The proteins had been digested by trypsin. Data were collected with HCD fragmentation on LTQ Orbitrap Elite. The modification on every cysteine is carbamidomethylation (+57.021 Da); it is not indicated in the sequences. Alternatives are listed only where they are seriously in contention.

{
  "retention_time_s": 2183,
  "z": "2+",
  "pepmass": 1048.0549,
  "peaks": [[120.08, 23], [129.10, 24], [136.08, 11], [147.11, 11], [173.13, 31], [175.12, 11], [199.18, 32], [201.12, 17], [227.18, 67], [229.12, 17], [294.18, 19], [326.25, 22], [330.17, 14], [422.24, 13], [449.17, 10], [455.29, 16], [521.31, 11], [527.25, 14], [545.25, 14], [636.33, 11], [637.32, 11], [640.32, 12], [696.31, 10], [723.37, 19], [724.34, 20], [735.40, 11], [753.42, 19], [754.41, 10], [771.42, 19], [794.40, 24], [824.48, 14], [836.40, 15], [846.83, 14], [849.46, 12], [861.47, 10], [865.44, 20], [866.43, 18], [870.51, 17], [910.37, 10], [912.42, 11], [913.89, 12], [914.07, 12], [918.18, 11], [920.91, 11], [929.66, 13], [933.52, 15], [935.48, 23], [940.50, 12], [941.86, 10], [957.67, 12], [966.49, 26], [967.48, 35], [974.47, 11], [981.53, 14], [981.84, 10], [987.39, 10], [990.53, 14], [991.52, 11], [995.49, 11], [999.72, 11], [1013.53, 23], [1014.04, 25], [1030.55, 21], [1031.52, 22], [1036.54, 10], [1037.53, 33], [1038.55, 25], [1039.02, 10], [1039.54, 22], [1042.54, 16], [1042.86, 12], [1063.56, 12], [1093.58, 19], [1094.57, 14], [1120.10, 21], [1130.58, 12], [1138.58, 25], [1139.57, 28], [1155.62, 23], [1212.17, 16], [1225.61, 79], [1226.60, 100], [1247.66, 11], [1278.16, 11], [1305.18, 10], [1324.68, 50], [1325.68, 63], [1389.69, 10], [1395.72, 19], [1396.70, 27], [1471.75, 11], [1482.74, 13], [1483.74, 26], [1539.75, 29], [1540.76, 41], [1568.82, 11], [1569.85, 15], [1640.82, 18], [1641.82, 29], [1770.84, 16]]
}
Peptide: LIVETGSAVSTATAASDVQFK
Match confidence: 99%
Modifications: none; Formula: C91H151N23O33; Monoisotopic mass: 2094.0845 Da; Precursor error: +5.1 ppm; Bonds covered: 20 of 20; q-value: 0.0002; Neutral mass: 2094.095 Da
Peak labels:
- 120.08: immonium F
- 129.10: y1-H2O
- 147.11: y1
- 199.18: a2
- 227.18: b2
- 294.18: y2
- 326.25: b3
- 330.17: internal-VET
- 422.24: y3
- 455.29: b4
- 521.31: y4
- 636.33: y5
- 723.37: y6
- 753.42: b8-H2O
- 771.42: b8
- 794.40: y7
- 865.44: y8
- 966.49: y9
- 991.52: y20²⁺
- 1037.53: y10
- 1039.54: prec-NH3²⁺
- 1138.58: y11
- 1225.61: y12
- 1226.60: y12 M+1
- 1324.68: y13
- 1325.68: y13 M+1
- 1395.72: y14
- 1482.74: y15
- 1539.75: y16
- 1540.76: y16 M+1
- 1640.82: y17
- 1641.82: y17 M+1